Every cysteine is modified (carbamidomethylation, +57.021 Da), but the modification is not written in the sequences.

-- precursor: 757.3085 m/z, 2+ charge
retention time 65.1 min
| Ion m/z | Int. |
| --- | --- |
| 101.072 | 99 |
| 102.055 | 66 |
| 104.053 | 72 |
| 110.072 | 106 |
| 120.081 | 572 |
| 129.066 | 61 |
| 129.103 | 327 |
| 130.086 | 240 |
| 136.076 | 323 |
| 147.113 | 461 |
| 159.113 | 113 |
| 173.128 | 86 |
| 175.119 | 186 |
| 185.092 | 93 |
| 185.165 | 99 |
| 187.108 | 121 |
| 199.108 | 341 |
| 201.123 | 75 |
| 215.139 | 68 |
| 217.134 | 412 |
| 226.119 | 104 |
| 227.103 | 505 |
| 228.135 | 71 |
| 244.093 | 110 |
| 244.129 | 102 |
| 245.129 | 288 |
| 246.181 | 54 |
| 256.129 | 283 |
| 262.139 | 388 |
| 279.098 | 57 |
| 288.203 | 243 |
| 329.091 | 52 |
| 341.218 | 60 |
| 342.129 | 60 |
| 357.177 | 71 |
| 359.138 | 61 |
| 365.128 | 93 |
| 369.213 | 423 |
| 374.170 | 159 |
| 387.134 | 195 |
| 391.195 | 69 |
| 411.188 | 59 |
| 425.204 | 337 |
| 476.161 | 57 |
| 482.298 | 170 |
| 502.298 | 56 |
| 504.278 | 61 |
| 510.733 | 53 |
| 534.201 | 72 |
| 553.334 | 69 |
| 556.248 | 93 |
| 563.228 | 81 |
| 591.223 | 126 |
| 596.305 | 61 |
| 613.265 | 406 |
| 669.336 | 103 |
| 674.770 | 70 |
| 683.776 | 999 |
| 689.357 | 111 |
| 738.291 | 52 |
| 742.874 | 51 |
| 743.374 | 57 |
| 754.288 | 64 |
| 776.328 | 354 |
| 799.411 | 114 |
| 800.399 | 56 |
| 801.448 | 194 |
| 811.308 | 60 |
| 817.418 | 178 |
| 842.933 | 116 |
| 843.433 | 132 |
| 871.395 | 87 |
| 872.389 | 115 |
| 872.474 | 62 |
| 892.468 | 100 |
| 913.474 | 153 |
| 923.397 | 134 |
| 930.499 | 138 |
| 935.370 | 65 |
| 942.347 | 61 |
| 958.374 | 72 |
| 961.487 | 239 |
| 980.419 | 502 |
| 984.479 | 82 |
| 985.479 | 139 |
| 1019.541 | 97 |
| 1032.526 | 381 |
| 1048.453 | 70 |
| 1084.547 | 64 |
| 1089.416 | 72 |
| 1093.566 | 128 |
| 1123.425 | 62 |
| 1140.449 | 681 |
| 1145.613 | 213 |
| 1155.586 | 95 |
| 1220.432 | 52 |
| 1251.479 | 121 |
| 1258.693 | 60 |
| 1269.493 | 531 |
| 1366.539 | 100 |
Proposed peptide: FPECGFYGMYDK
Certainty: near certain
PTMs: only the fixed ones
Calculated mass: 1512.6054 Da
Cleavages seen: 11 of 11
Source protein: Serine/threonine-protein kinase D1 (PRKD1, Q15139)
Position in protein: 89-100
Stretches of unproven order: none
Ion assignments:
* 147.113 = y1
* 262.139 = y2
* 425.204 = y3
* 556.248 = y4
* 613.265 = y5
* 776.328 = y6
* 923.397 = y7
* 980.419 = y8
* 1140.449 = y9
* 1269.493 = y10
* 1366.539 = y11
* 683.776 = y11(2+)
* 245.129 = b2
* 374.170 = b3
* 534.201 = b4
* 591.223 = b5
* 738.291 = b6
* 958.374 = b8
* 1089.416 = b9
* 129.103 = y1-18
* 130.086 = y1-17
* 244.129 = y2-18
* 1123.425 = y9-17
* 1251.479 = y10-18
* 674.770 = y11-18(2+)
* 217.134 = a2
* 563.228 = a5
* 199.108 = internal PE-28
* 227.103 = internal PE
* 279.098 = internal YD
* 365.128 = internal CGF
* 387.134 = internal PEC
* 754.288 = internal PECGFY
* 102.055 = immonium E
* 104.053 = immonium M
* 120.081 = immonium F
* 136.076 = immonium Y

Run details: Taxon: Homo sapiens. Sample conditions: material: kidney tissue; method: LC-MS/MS, Q Exactive HF. The proteins underwent trypsin digestion. Tandem mass spectra were obtained by HCD.